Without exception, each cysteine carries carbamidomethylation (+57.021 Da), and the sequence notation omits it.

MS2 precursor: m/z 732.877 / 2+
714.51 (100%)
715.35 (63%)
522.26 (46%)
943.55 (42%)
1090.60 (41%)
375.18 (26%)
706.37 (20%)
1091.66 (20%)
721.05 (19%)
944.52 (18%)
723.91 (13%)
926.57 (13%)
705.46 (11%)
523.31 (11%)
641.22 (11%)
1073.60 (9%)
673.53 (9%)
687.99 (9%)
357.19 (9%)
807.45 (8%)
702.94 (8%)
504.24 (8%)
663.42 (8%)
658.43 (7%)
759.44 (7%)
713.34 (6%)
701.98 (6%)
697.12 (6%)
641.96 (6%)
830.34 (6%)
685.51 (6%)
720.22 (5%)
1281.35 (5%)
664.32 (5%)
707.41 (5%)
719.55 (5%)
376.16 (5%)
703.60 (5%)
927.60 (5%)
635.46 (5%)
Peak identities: y4 375.18; y5 +F 522.26; y6 +L 635.46; y7 +A 706.37; y8 +T 807.45; b5 658.43; b6 +T 759.44; b7 +A 830.34; b8 +L 943.55; b9 +F 1090.60; y4-H2O 357.19; y5-H2O 504.24; b5-NH3 641.22; b8-NH3 926.57; b9-NH3 1073.60; p-H2O++ 723.91; y4 isotope 376.16; y5 isotope 523.31; y7 isotope 707.41; b8-NH3 isotope 927.60; b8 isotope 944.52; b9 isotope 1091.66
Rank 1: LLNMWTALFPGTT - 90%
PTMs: none; Molecular formula: C69H105N15O18S; Theoretical neutral mass: 1463.7483 Da; Explained intensity: 54%; Bond coverage: 5 of 12; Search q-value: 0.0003; Measured neutral mass: 1463.739 Da

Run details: Sample organism: Chlamydomonas reinhardtii. Sample conditions: run type: fraction series; strain: UTEX 2337 (cell wall-less); material: whole cells; extract: nuclear extract (CelLytic PN kit); method: size exclusion fractionation (BioSep-SEC-s4000), Orbitrap Fusion; fraction: 34. Proteins were cut into peptides with trypsin. The fragment scans are low resolution (about ±0.5 m/z).